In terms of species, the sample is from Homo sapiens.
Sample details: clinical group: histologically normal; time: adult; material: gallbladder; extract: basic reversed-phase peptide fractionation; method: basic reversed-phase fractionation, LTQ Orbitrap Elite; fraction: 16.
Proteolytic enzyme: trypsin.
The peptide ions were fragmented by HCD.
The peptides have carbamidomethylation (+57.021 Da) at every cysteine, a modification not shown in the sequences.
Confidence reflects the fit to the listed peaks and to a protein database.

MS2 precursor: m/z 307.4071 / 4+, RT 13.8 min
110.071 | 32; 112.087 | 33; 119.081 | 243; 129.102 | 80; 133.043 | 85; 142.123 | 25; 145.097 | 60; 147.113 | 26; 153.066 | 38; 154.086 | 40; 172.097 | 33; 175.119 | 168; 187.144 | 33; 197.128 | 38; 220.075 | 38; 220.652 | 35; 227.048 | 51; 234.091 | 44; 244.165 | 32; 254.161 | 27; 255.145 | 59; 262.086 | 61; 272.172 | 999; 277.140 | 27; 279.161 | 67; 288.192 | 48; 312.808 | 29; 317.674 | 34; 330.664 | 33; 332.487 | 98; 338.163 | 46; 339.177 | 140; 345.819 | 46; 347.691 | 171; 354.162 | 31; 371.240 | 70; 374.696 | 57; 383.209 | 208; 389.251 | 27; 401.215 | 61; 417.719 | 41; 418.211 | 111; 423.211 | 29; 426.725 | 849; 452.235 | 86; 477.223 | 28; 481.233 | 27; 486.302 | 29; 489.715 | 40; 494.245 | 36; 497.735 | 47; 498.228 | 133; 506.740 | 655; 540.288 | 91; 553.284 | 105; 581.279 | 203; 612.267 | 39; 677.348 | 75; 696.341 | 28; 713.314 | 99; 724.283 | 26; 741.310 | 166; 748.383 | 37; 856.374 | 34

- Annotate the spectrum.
  175.119 is y1, 272.172 is y2, 401.215 is y3, 279.161 is y4^2+, 347.691 is y5^2+, 383.209 is y6^2+, 426.725 is y7^2+, 506.740 is y8^2+, 338.163 is y8^3+, 254.161 is y2-H2O, 255.145 is y2-NH3, 540.288 is y4-NH3, 677.348 is y5-NH3, 339.177 is y5-NH3^2+, 748.383 is y6-NH3, 374.696 is y6-NH3^2+, 417.719 is y7-H2O^2+, 418.211 is y7-NH3^2+, 497.735 is y8-H2O^2+, 498.228 is y8-NH3^2+, 197.128 is b2-H2O, 187.144 is a2, 234.091 is int TC-CO, 262.086 is int TC, 423.211 is int HRE, 452.235 is int SAHR, 494.245 is int AHRE, 110.071 is immonium H, 112.087 is immonium R-NH3, 133.043 is immonium C(cam)

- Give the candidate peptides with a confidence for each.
  ITCSAHREPR - very strong